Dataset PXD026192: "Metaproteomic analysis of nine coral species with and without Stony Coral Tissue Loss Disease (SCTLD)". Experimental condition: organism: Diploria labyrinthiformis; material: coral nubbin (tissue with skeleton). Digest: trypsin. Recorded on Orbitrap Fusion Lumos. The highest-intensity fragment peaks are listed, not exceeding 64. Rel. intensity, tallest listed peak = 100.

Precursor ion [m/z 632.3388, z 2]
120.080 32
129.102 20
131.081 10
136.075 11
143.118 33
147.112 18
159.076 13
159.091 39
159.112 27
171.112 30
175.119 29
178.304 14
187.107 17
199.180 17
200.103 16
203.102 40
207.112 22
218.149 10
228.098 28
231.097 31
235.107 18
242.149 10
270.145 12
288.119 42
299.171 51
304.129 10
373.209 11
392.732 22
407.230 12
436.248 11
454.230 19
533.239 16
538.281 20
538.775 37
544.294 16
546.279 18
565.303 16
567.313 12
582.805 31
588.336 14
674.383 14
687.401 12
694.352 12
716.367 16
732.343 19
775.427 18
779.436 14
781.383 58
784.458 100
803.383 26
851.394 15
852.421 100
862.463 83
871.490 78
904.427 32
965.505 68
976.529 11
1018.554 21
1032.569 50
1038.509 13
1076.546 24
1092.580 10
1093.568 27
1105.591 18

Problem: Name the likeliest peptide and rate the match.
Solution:
- ASSFSPVQEIAK (prob. 99%)

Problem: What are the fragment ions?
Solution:
y7: 784.458
y8: 871.490
imm F: 120.080
b3-H2O: 228.098
y7^2+: 392.732
y9: 1018.554
y1-H2O: 129.102
internal PVQE: 454.230
y10: 1105.591
y1: 147.112
y10-H2O^2+: 544.294
y5: 588.336
b2: 159.076
internal PVQEI: 567.313
y6: 687.401
y8^2+: 436.248
y2: 218.149
a2: 131.081